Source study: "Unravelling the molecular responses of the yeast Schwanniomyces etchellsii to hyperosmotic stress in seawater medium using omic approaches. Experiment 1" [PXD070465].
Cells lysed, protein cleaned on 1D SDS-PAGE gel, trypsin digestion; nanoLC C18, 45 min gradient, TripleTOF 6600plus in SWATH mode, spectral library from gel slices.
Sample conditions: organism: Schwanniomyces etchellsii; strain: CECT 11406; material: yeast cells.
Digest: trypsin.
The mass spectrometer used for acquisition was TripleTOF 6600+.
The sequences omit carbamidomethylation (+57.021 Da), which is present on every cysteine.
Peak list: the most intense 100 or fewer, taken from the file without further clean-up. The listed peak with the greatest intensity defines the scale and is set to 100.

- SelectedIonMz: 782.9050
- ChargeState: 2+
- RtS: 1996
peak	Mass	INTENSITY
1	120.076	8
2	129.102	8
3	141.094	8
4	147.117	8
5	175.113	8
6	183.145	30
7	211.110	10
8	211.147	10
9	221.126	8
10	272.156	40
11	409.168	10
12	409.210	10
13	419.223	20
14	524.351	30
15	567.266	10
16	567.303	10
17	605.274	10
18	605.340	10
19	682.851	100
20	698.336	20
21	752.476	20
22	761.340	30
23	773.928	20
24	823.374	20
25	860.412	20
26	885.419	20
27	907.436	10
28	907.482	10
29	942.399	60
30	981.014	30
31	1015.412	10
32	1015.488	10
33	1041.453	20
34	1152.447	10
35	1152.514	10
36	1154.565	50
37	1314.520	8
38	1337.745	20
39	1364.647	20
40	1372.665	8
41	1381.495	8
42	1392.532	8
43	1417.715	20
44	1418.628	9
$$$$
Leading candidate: SLPILVEDMSFTGR
Est. probability: 0.90
Molecular formula: C69H113N17O22S | Calculated mass: 1563.7967 Da | Mass error: -0.8 ppm | Bonds covered: 7 of 13
Peak assignments:
- 524.35: b5
- 567.30: y5
- 682.85: y12++
- 698.34: y6
- 752.48: b7
- 942.40: y8
- 1041.45: y9
- 1154.57: y10
- 1372.67: b13-H2O